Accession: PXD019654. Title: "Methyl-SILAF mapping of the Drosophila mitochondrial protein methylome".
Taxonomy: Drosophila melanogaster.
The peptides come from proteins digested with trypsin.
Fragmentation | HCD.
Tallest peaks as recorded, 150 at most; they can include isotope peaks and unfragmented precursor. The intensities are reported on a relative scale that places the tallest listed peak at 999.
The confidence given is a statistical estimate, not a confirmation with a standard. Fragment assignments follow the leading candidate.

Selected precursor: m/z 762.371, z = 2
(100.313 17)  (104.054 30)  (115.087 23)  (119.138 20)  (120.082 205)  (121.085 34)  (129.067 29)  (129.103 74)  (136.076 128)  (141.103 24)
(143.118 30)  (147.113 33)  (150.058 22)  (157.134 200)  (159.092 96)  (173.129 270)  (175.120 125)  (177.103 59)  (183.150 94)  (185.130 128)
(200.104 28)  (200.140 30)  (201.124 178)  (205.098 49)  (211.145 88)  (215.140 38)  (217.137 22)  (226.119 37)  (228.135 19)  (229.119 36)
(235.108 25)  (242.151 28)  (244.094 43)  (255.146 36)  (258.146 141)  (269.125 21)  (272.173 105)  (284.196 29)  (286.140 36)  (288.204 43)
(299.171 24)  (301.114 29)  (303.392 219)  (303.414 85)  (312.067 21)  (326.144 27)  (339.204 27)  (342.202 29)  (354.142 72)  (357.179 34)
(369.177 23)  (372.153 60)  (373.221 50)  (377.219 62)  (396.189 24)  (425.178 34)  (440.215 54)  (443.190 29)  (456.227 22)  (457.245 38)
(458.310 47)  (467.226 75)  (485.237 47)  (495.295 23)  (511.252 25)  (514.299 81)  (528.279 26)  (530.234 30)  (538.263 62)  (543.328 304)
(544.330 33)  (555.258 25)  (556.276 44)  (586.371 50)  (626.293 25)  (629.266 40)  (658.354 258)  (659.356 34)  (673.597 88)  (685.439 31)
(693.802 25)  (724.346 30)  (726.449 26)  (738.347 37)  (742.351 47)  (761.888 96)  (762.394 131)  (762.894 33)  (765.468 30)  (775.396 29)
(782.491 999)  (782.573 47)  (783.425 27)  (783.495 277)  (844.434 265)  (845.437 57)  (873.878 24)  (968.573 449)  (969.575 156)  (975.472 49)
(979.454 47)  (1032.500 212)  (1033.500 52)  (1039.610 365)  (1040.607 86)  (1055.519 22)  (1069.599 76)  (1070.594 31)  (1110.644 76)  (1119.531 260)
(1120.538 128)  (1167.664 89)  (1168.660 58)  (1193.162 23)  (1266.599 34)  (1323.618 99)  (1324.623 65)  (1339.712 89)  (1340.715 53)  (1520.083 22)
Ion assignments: 104.054 imm(M), 120.082 imm(F), 121.085 imm(F) isotope, 159.092 imm(W), 173.129 a2, 175.120 y1, 201.124 b2, 255.146 y2-17, 258.146 b3, 272.173 y2, 286.140 internal N[Deamidated]GL, 373.221 y3, 543.328 y5, 544.330 y5 isotope, 658.354 y6, 659.356 y6 isotope, 844.434 y7, 845.437 y7 isotope, 975.472 y8, 1032.500 y9, 1033.500 y9 isotope, 1119.531 y10, 1120.538 y10 isotope, 1266.599 y11, 1323.618 y12, 1324.623 y12 isotope
Possible sequences:
1. SLGFSGMWN[Deamidated]GLTPR, 99%
Mods: deamidation on N9 | Formula: C68H102N18O20S | Theoretical neutral mass: 1522.7238 Da | Backbone bonds with an ion: 11 of 13 | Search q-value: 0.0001 | Source protein: Phosphate carrier protein, mitochondrial (Mpcp2, Q9XZE4) | Location: 302-315 | Protein's organism: Drosophila melanogaster | Neutral mass: 1522.727 Da | Order not shown by the fragments: S1-L2, G10-L11